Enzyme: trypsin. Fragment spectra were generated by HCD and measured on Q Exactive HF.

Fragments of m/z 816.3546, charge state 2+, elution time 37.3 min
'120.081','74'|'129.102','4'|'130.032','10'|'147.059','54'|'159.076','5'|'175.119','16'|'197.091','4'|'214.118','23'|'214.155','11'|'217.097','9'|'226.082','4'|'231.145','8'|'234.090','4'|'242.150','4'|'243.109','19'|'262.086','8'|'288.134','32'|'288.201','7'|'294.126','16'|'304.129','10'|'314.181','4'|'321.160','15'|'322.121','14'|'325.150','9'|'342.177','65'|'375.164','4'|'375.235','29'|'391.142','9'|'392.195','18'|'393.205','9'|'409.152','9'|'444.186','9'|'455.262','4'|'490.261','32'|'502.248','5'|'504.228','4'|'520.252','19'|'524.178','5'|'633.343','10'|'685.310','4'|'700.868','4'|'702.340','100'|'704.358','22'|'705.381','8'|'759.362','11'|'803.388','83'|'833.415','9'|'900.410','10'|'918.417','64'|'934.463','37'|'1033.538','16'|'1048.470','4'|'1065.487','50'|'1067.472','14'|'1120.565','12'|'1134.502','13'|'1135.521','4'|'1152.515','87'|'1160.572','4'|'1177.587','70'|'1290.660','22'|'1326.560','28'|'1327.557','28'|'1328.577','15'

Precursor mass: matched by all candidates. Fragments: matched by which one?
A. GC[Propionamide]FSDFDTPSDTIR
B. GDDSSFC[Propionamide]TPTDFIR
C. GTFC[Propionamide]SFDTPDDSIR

C: GTFC[Propionamide]SFDTPDDSIR. Series b and y, matched ions: 2 for A, 2 for B and 11 for C.

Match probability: 99%
Marked peaks: 702.34: y6; 1152.52: y10; 803.39: y7; 120.08: imm F; 918.42: y8; 1065.49: y9; 490.26: y4; 288.13: b3-18; 375.24: y3; 1327.56: y11 13C; 1326.56: y11; 175.12: y1; 294.13: internal FC[Propionamide]-28; 322.12: internal FC[Propionamide]; 1134.50: y10-18; 900.41: y8-18; 409.15: internal FC[Propionamide]S; 391.14: internal FC[Propionamide]S-18; 262.09: internal C[Propionamide]S; 288.20: y2; 159.08: b2; 524.18: internal C[Propionamide]SFD; 234.09: internal C[Propionamide]S-28; 685.31: y6-17
Apparently also in the isolation window: VNQIGSVTEAIQAC[Propionamide]K [z=2] - 214.12: b2; 321.16: y2; 342.18: b3; 392.20: y3; 455.26: b4; 520.25: y4; 833.42: y7; 934.46: y8; 1033.54: y9; 1120.57: y10; 1177.59: y11